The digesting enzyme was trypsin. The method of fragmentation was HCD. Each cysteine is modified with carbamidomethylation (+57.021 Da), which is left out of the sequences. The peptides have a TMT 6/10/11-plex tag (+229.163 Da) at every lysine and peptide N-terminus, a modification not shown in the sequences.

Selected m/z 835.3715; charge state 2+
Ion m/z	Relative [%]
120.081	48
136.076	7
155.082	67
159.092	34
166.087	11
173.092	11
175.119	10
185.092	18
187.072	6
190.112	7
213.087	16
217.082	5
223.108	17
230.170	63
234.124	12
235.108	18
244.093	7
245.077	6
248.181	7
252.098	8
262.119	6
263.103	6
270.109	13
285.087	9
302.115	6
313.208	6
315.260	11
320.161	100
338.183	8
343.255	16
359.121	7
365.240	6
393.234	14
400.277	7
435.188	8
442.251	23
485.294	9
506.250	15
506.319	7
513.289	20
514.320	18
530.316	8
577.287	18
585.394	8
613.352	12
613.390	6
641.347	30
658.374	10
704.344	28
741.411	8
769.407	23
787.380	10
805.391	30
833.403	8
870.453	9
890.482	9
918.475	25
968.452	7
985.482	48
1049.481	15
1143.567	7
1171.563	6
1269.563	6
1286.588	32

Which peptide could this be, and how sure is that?
M(ox)EAQQTDWDPGF, 99%

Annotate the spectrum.
120.081 is immonium F, 159.092 is immonium W, 166.087 is y1, 223.108 is y2, 230.170 is cleaved tag, 270.109 is internal DPG, 320.161 is y3, 435.188 is y4, 442.251 is b2-CH4SO, 506.250 is b2, 513.289 is b3-CH4SO, 577.287 is b3, 641.347 is b4-CH4SO, 769.407 is b5-CH4SO, 833.403 is b5, 870.453 is b6-CH4SO, 985.482 is b7-CH4SO, 1049.481 is b7, 1171.563 is b8-CH4SO, 1286.588 is b9-CH4SO

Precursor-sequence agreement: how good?
m/z calculated: 835.3719. Resulting error: -0.5 ppm.

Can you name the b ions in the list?
b2, b3, b5 and b7.

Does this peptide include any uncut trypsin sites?
Zero missed sites.

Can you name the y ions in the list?
y1, y2, y3 and y4.